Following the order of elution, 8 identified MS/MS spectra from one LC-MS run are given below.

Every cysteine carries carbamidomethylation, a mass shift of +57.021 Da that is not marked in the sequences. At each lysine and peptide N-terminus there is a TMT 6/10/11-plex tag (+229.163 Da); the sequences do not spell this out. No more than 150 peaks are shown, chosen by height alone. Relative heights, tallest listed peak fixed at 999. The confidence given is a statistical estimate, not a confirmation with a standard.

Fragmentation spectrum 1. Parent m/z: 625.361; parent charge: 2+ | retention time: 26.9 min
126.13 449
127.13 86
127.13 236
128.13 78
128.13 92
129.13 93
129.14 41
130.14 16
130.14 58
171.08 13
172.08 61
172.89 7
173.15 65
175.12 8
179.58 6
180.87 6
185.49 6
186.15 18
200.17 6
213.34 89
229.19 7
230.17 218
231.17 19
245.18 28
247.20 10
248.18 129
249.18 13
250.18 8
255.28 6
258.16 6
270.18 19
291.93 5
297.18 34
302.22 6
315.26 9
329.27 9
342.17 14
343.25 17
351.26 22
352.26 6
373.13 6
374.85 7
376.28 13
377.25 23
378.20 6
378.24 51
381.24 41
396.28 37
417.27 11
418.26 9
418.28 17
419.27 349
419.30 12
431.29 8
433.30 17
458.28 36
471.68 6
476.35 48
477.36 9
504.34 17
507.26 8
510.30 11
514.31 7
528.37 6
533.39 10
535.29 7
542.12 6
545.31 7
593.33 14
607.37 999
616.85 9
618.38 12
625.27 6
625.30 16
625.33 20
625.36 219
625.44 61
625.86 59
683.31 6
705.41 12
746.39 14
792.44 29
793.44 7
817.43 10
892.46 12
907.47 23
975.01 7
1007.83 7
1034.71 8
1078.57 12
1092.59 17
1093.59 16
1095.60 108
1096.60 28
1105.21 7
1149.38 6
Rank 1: LDSSNAGK
Confidence in the match: 90%
Labelled peaks: 126.13 reporter, 127.13 reporter, 127.13 reporter, 128.13 reporter, 128.13 reporter, 129.13 reporter, 129.14 reporter, 130.14 reporter, 130.14 reporter, 230.17 intact tag, 231.17 intact tag 13C, 315.26 a1, 343.25 b1, 376.28 y1, 433.30 y2, 458.28 b2, 504.34 y3, 545.31 b3, 616.85 prec-NH3++, 618.38 y4, 625.36 prec++, 625.86 prec++ 13C, 705.41 y5, 746.39 b5, 792.44 y6, 793.44 y6 13C, 817.43 b6, 907.47 y7

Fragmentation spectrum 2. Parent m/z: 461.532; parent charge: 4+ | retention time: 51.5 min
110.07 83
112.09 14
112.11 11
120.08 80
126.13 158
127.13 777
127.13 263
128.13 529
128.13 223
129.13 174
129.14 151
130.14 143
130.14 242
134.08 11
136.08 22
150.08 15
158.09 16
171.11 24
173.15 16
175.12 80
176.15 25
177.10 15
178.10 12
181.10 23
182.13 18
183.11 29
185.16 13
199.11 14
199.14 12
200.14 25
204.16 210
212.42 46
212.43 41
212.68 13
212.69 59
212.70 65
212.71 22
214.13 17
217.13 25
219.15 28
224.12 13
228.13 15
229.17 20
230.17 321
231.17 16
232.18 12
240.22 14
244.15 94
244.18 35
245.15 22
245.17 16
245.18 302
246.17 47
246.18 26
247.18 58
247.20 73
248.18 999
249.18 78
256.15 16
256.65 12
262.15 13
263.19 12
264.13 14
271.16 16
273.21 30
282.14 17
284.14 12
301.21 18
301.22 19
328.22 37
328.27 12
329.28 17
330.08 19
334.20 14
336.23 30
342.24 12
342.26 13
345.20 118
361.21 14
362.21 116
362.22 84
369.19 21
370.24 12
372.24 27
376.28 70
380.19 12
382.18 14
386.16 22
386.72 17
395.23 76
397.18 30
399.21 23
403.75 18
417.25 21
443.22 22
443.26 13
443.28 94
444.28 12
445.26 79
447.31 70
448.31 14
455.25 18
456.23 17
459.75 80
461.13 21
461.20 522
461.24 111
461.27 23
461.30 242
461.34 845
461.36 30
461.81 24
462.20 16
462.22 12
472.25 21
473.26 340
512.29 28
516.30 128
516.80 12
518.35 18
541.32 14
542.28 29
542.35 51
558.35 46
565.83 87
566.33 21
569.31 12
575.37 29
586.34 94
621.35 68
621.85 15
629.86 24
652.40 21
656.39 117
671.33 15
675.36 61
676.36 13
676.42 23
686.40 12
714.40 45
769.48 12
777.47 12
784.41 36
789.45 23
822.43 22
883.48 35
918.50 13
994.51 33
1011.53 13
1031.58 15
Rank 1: AAAVNIVPTTTGAAK
Confidence in the match: 90%
Labelled peaks: 126.13 reporter, 127.13 reporter, 127.13 reporter, 128.13 reporter, 128.13 reporter, 129.13 reporter, 129.14 reporter, 130.14 reporter, 130.14 reporter, 230.17 intact tag, 231.17 intact tag 13C, 273.21 a1, 301.21 b1, 372.24 b2, 376.28 y1, 443.28 b3, 444.28 b3 13C, 447.31 y2, 448.31 y2 13C, 518.35 y3, 542.35 b4, 558.35 y4-NH3, 575.37 y4, 656.39 b5, 676.42 y5, 769.48 b6, 777.47 y6

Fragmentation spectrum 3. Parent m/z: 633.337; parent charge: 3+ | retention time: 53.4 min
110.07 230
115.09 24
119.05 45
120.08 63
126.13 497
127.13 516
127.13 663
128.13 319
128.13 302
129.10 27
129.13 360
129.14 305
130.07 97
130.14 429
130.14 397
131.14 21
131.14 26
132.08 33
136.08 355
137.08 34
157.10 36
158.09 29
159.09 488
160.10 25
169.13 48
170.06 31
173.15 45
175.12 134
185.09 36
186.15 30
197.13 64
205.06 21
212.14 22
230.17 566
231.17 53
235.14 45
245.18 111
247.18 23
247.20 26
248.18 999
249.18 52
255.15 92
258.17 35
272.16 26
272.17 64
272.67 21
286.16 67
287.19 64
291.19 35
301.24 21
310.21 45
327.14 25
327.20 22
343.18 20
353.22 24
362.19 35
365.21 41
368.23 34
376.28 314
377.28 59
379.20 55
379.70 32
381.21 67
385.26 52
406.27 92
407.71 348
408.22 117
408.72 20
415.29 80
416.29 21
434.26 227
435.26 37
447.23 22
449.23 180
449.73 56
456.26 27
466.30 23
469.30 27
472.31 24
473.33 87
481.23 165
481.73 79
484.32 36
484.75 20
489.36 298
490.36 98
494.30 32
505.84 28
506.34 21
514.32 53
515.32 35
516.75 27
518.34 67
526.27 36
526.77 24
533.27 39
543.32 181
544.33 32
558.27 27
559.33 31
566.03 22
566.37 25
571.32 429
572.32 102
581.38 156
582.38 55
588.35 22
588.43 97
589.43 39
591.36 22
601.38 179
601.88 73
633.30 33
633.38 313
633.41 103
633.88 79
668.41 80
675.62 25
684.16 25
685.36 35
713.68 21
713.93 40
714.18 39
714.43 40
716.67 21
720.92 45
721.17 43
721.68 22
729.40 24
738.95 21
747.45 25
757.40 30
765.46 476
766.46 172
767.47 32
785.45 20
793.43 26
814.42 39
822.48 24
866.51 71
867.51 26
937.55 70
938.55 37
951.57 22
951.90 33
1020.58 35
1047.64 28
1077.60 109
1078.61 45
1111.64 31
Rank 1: GFHWGM(ox)ATPSPVLPR
Confidence in the match: 99%
Labelled peaks: 110.07 H immonium, 120.08 F immonium, 126.13 reporter, 127.13 reporter, 127.13 reporter, 128.13 reporter, 128.13 reporter, 129.13 reporter, 129.14 reporter, 130.14 reporter, 130.14 reporter, 131.14 reporter, 131.14 reporter, 157.10 internal PS-CO, 158.09 y1-NH3, 159.09 W immonium, 160.10 W immonium 13C, 169.13 internal PV-CO, 175.12 y1, 185.09 internal PS, 197.13 internal PV, 205.06 internal GM(ox), 230.17 intact tag, 231.17 intact tag 13C, 255.15 y2-NH3, 272.17 y2, 286.16 b3++, 287.19 b1, 291.19 y5++, 310.21 internal PVL, 368.23 y3-NH3, 379.20 b4++, 379.70 b4++ 13C, 381.21 internal PSPV, 385.26 y3, 406.27 a2, 407.71 b5++, 408.22 b5++ 13C, 408.72 b5++ 13C2, 434.26 b2, 435.26 b2 13C, 481.23 b6++, 481.73 b6++ 13C, 484.32 y4, 494.30 internal PSPVL, 516.75 b7++, 543.32 a3, 544.33 a3 13C, 558.27 b8-H2O++, 571.32 b3, 572.32 b3 13C, 581.38 y5, 582.38 y5 13C, 668.41 y6, 729.40 a4, 747.45 y7-H2O, 757.40 b4, 765.46 y7, 766.46 y7 13C, 767.47 y7 13C2, 814.42 b5, 866.51 y8, 867.51 y8 13C, 937.55 y9, 938.55 y9 13C, 1020.58 y10-CH4SO, 1077.60 y11-CH4SO, 1078.61 y11-CH4SO 13C

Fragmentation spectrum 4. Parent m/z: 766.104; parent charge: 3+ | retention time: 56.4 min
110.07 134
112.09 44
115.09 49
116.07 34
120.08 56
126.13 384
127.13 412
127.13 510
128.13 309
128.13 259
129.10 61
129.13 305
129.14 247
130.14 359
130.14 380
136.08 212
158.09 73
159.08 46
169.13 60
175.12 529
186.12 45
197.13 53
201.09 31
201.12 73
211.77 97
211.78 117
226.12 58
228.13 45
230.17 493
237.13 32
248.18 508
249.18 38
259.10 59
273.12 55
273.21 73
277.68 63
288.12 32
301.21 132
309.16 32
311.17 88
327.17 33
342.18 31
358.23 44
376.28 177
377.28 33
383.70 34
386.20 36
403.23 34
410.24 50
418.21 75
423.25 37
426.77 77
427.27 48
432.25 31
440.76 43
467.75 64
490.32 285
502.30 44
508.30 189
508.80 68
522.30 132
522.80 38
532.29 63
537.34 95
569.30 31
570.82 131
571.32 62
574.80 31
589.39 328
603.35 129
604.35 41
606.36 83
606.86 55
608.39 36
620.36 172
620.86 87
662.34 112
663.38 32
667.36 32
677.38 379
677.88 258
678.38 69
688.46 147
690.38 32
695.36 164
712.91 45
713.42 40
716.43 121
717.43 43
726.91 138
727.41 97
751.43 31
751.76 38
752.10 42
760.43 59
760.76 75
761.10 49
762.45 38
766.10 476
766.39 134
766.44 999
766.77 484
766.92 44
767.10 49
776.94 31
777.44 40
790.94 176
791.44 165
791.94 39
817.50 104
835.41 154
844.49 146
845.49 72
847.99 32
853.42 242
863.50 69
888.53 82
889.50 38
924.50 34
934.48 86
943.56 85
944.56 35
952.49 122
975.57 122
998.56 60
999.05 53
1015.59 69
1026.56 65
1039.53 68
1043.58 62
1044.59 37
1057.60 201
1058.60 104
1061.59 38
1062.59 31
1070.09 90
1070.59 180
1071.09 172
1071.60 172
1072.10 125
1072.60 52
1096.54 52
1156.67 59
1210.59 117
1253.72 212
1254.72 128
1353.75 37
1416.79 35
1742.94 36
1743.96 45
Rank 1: APRPQTYPVNVQITVLDR
Confidence in the match: 99%
Labelled peaks: 112.09 R-NH3 immonium, 126.13 reporter, 127.13 reporter, 127.13 reporter, 128.13 reporter, 128.13 reporter, 129.13 reporter, 129.14 reporter, 130.14 reporter, 130.14 reporter, 136.08 Y immonium, 158.09 y1-NH3, 169.13 internal PV-CO, 175.12 y1, 197.13 internal PV, 201.12 internal TV, 226.12 internal PQ, 228.13 internal VQ, 230.17 intact tag, 273.12 y2-NH3, 273.21 a1, 277.68 b3++, 301.21 b1, 309.16 internal PQT-H2O, 311.17 internal PVN, 327.17 internal PQT, 342.18 internal NVQ, 386.20 y3-NH3, 403.23 y3, 410.24 internal PVNV, 432.25 b6-NH3++, 440.76 b6++, 502.30 y4, 522.30 b7++, 522.80 b7++ 13C, 537.34 b3-NH3, 570.82 b8++, 571.32 b8++ 13C, 603.35 y5, 604.35 y5 13C, 620.36 b9++, 620.86 b9++ 13C, 677.38 b10++, 677.88 b10++ 13C, 678.38 b10++ 13C2, 716.43 y6, 717.43 y6 13C, 726.91 b11++, 727.41 b11++ 13C, 760.43 prec-NH3+++, 760.76 prec-NH3+++ 13C, 761.10 prec-NH3+++ 13C2, 762.45 b5-NH3, 766.10 prec+++, 766.44 prec+++ 13C, 766.77 prec+++ 13C2, 767.10 prec+++ 13C3, 790.94 b12++, 791.44 b12++ 13C, 791.94 b12++ 13C2, 844.49 y7, 845.49 y7 13C, 863.50 b6-NH3, 943.56 y8, 944.56 y8 13C, 998.56 y17++, 999.05 y17++ 13C, 1015.59 a7, 1026.56 b7-NH3, 1043.58 b7, 1044.59 b7 13C, 1057.60 y9, 1058.60 y9 13C, 1156.67 y10, 1253.72 y11, 1254.72 y11 13C, 1353.75 b10, 1416.79 y12, 1742.94 y15, 1743.96 y15 13C
Further peaks fit a co-eluting peptide: QSSYASVSGNLSAEVVNK, 3+, precursor 766.75. Ions: 376.28 y1, 490.32 y2, 532.29 b3, 589.39 y3, 688.46 y4, 695.36 b4, 766.39 b5, 817.50 y5, 853.42 b6, 888.53 y6, 952.49 b7, 975.57 y7, 1039.53 b8, 1096.54 b9, 1210.59 b10

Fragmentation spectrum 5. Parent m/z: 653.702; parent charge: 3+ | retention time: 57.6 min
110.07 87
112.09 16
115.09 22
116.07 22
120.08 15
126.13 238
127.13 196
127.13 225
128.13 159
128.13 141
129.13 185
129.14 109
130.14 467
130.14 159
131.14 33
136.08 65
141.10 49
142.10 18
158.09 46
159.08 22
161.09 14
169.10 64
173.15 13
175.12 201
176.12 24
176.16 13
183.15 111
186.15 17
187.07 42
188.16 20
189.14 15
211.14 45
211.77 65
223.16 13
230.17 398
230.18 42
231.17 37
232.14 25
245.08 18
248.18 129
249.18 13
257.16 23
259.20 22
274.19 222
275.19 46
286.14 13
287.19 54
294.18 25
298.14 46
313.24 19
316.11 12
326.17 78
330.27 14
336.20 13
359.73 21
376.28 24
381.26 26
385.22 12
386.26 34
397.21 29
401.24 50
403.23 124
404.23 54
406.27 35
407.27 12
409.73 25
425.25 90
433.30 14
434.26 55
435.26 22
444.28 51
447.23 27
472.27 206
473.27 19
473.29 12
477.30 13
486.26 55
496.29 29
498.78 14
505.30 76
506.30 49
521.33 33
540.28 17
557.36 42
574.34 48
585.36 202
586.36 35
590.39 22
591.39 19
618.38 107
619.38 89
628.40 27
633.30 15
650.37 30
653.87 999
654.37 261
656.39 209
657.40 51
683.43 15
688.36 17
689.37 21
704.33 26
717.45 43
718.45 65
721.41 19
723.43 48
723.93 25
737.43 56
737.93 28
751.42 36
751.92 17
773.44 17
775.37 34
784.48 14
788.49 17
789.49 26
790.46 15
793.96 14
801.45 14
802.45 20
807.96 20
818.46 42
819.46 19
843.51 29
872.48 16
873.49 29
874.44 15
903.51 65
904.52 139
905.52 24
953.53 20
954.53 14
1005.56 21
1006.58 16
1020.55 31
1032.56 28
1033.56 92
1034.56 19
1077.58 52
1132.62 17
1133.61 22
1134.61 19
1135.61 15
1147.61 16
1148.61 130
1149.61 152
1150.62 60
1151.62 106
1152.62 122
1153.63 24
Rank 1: GNALAPAEYKPIDAA
Confidence in the match: 99%
Labelled peaks: 126.13 reporter, 127.13 reporter, 127.13 reporter, 128.13 reporter, 128.13 reporter, 129.13 reporter, 129.14 reporter, 130.14 reporter, 130.14 reporter, 131.14 reporter, 136.08 Y immonium, 161.09 y2, 230.17 intact tag, 231.17 intact tag 13C, 259.20 a1, 287.19 b1, 401.24 b2, 444.28 a3, 472.27 b3, 473.27 b3 13C, 486.26 y5, 557.36 a4, 585.36 b4, 586.36 b4 13C, 628.40 a5, 656.39 b5, 657.40 b5 13C, 737.43 b10++, 737.93 b10++ 13C, 843.51 y6, 953.53 b8, 954.53 b8 13C
Further peaks fit a co-eluting peptide: GFAIVADEVR, 2+, precursor 653.37. Ions: 175.12 y1, 274.19 y2, 403.23 y3, 434.26 b2, 505.30 b3, 618.38 b4, 688.36 y6, 717.45 b5, 788.49 b6, 801.45 y7, 872.48 y8, 903.51 b7, 1032.56 b8

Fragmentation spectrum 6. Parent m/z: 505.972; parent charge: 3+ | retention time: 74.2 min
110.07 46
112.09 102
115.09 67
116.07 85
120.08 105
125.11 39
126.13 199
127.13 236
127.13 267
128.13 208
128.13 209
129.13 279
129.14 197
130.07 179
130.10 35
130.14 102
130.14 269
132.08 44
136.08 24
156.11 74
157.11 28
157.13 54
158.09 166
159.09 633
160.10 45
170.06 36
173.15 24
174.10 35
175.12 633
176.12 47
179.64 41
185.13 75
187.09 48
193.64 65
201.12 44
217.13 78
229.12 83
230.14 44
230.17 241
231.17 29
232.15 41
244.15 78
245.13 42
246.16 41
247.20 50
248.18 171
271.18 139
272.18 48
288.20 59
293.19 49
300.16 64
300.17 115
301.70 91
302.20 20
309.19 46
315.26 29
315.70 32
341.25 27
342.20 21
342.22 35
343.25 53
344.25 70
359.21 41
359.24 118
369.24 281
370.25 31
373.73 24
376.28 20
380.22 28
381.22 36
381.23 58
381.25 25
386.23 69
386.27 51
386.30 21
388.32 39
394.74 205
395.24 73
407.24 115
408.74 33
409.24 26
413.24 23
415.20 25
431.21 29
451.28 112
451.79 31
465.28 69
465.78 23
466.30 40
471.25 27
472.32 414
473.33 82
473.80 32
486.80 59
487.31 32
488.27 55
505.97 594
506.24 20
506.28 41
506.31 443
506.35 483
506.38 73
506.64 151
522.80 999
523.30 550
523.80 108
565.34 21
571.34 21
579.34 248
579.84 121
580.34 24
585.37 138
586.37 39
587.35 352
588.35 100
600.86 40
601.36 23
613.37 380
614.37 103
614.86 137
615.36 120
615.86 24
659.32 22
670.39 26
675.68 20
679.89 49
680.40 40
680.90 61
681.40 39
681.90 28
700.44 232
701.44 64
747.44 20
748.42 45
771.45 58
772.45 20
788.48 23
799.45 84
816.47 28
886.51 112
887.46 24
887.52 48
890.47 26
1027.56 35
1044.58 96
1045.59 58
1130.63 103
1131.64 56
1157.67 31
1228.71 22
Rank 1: RPFWLDLALR
Confidence in the match: 99%
Labelled peaks: 112.09 R-NH3 immonium, 120.08 F immonium, 126.13 reporter, 127.13 reporter, 127.13 reporter, 128.13 reporter, 128.13 reporter, 129.13 reporter, 129.14 reporter, 130.14 reporter, 130.14 reporter, 157.11 y1-H2O, 157.13 internal LA-CO, 158.09 y1-NH3, 159.09 W immonium, 160.10 W immonium 13C, 175.12 y1, 176.12 y1 13C, 185.13 internal LA, 193.64 b1++, 201.12 internal LD-CO, 217.13 internal PF-CO, 229.12 internal LD, 230.17 intact tag, 231.17 intact tag 13C, 245.13 internal PF, 271.18 y2-NH3, 272.18 internal WL-CO, 288.20 y2, 300.16 internal DLA, 300.17 internal WL, 315.70 b3++, 342.20 internal LDL, 342.22 y3-NH3, 359.24 y3, 386.27 b1, 408.74 b4++, 409.24 b4++ 13C, 413.24 internal LDLA, 415.20 internal WLD, 431.21 internal PFW, 465.28 b5++, 465.78 b5++ 13C, 466.30 b2-NH3, 472.32 y4, 473.33 y4 13C, 505.97 prec+++, 506.31 prec+++ 13C, 506.64 prec+++ 13C2, 522.80 b6++, 523.30 b6++ 13C, 523.80 b6++ 13C2, 579.34 b7++, 579.84 b7++ 13C, 580.34 b7++ 13C2, 587.35 y5, 588.35 y5 13C, 613.37 b3-NH3, 614.37 b3-NH3 13C, 614.86 b8++, 615.36 b8++ 13C, 615.86 b8++ 13C2, 659.32 internal PFWLD, 700.44 y6, 701.44 y6 13C, 788.48 a4, 799.45 b4-NH3, 816.47 b4, 886.51 y7, 887.52 y7 13C, 1027.56 b6-NH3, 1044.58 b6, 1045.59 b6 13C, 1130.63 y9, 1131.64 y9 13C, 1157.67 b7, 1228.71 b8

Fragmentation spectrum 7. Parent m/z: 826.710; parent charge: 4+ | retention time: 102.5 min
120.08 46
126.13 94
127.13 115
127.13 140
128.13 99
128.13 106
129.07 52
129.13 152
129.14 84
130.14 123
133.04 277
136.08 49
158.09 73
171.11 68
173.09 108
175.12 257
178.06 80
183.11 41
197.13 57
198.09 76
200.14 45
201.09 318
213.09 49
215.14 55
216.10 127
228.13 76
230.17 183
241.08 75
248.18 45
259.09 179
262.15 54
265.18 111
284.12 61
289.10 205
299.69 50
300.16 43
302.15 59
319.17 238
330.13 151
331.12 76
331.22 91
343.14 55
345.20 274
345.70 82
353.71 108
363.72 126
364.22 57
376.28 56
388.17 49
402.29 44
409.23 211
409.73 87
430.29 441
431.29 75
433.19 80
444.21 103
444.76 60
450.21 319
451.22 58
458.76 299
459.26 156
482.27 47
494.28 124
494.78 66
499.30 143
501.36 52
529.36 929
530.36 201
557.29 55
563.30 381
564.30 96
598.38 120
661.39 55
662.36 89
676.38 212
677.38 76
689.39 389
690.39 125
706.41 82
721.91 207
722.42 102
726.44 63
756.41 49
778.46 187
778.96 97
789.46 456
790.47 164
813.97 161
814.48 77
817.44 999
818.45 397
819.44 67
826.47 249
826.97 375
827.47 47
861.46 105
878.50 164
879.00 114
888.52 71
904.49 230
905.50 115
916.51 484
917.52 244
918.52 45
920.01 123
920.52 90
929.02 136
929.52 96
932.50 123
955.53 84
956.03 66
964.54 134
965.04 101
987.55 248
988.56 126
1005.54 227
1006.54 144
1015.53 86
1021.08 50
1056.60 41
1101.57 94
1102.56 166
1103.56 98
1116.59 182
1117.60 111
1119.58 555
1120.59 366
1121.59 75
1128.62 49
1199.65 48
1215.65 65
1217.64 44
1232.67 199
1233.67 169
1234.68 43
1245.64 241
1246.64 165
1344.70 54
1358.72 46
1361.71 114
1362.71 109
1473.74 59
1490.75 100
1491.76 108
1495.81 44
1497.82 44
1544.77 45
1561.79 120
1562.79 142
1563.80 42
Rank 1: LIGIDRPFTAEIAETAIALM(ox)AAQYPNLR
Confidence in the match: 90%
Labelled peaks: 120.08 F immonium, 126.13 reporter, 127.13 reporter, 127.13 reporter, 128.13 reporter, 128.13 reporter, 129.13 reporter, 129.14 reporter, 130.14 reporter, 136.08 Y immonium, 158.09 y1-NH3, 175.12 y1, 230.17 intact tag, 482.27 y4-NH3, 499.30 y4, 662.36 y5, 721.91 b11++, 722.42 b11++ 13C, 778.46 b12++, 778.96 b12++ 13C, 813.97 b13++, 814.48 b13++ 13C, 861.46 y7, 878.50 b14++, 879.00 b14++ 13C, 920.01 b15-H2O++, 920.52 b15-H2O++ 13C, 929.02 b15++, 929.52 b15++ 13C, 932.50 y8, 955.53 b16-H2O++, 956.03 b16-H2O++ 13C, 964.54 b16++, 965.04 b16++ 13C, 1015.53 y9-CH4SO, 1021.08 b17++, 1056.60 b18++, 1128.62 y10-CH4SO, 1199.65 y11-CH4SO
Further peaks fit a co-eluting peptide: TVVCQVAEEINTDLIIMGSR, 3+, precursor 826.44. Ions: 262.15 y2, 319.17 y3, 430.29 b2, 450.21 y4, 529.36 b3, 563.30 y5, 676.38 y6, 689.39 b4, 789.46 y7, 817.44 b5, 904.49 y8, 916.51 b6, 987.55 b7, 1005.54 y9, 1116.59 b8, 1119.58 y10, 1232.67 y11, 1245.64 b9, 1358.72 b10, 1361.71 y12, 1490.75 y13, 1561.79 y14

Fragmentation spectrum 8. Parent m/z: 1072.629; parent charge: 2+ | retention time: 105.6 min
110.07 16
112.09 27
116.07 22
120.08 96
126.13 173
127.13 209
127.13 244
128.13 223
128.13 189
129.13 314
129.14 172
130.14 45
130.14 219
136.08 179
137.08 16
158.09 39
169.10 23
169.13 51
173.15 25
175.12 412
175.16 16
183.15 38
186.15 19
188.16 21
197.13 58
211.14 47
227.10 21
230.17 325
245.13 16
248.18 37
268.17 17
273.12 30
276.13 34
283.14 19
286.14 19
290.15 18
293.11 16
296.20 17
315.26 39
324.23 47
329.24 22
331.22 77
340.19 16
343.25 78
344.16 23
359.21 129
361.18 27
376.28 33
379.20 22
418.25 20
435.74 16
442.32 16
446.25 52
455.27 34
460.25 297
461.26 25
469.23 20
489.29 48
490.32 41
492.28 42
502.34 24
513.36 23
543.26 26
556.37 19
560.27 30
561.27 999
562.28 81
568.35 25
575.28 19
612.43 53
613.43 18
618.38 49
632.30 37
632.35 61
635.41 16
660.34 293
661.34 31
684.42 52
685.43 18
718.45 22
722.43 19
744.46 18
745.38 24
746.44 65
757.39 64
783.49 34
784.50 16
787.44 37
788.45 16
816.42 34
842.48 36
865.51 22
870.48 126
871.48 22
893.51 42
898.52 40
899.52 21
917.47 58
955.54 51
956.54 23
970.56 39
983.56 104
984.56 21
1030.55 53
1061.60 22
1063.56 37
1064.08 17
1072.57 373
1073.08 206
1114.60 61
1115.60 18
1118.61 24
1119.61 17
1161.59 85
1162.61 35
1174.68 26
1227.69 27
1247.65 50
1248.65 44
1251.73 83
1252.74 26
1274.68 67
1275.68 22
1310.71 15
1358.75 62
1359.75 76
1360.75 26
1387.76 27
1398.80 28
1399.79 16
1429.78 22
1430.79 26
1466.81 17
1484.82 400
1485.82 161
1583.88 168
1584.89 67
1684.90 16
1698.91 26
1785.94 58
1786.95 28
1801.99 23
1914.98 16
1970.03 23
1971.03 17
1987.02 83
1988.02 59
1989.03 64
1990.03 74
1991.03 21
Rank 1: LFQQFPALPELELTLR
Confidence in the match: 90%
Labelled peaks: 112.09 R-NH3 immonium, 120.08 F immonium, 126.13 reporter, 127.13 reporter, 127.13 reporter, 128.13 reporter, 128.13 reporter, 129.13 reporter, 129.14 reporter, 130.14 reporter, 130.14 reporter, 158.09 y1-NH3, 175.12 y1, 230.17 intact tag, 315.26 a1, 343.25 b1, 490.32 b2, 502.34 y4, 618.38 b3, 718.45 a4, 744.46 y6, 746.44 b4, 865.51 a5, 893.51 b5, 970.56 y8, 1061.60 b7, 1174.68 b8, 1251.73 y11, 1252.74 y11 13C, 1398.80 y12, 1801.99 y15
Further peaks fit a co-eluting peptide: ESDVPIIMLTALGDVADR, 2+, precursor 1072.58. Ions: 290.15 y2, 361.18 y3, 446.25 b2, 460.25 y4, 561.27 b3, 575.28 y5, 632.30 y6, 660.34 b4, 745.38 y7, 757.39 b5, 816.42 y8, 870.48 b6, 917.47 y9, 983.56 b7, 1030.55 y10, 1114.60 b8, 1161.59 y11, 1227.69 b9, 1274.68 y12, 1387.76 y13, 1484.82 y14, 1583.88 y15, 1684.90 b14, 1698.91 y16, 1785.94 y17, 1970.03 b17

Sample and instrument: This one is from Synechococcus elongatus PCC 7942 = FACHB-805. Acetone precipitation, TFE-assisted reduction/alkylation, trypsin/LysC digestion, C18 StageTip cleanup, TMT labelling and pooling; nanoLC C18 125-min gradient on Q Exactive HF-X, top-15 HCD DDA. Recorded for this sample: strain: PCC 7942; method: TMT labelling, nanoLC-MS/MS Q Exactive HF-X, HCD DDA; mixed conditions: uninduced, 2 h induced, 4 h induced degron system (3 replicates each). The digest was prepared with trypsin.